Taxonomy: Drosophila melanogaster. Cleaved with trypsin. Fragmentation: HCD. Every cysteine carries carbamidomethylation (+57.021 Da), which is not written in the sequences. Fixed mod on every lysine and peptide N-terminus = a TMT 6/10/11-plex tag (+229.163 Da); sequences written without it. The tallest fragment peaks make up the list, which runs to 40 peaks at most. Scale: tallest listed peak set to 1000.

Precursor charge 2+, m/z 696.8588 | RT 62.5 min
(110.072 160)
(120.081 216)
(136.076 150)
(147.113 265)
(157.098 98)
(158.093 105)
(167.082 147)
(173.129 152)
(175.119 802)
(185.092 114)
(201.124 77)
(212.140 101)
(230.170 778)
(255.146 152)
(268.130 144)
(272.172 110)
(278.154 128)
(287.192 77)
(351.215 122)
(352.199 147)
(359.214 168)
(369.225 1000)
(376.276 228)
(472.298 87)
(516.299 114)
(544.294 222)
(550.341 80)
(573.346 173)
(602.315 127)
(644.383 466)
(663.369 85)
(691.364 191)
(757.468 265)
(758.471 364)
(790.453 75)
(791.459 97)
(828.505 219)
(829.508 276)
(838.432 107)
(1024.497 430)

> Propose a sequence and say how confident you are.
GQEFFADPPR, probability 0.99

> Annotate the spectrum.
369.225 (y3), 175.119 (y1), 230.170 (whole tag), 1024.497 (b7), 544.294 (b3), 120.081 (immonium F), 691.364 (b4), 255.146 (y2-NH3), 352.199 (y3-NH3), 351.215 (y3-H2O), 516.299 (a3), 272.172 (y2), 838.432 (b5), 158.093 (y1-NH3), 663.369 (a4), 287.192 (b1)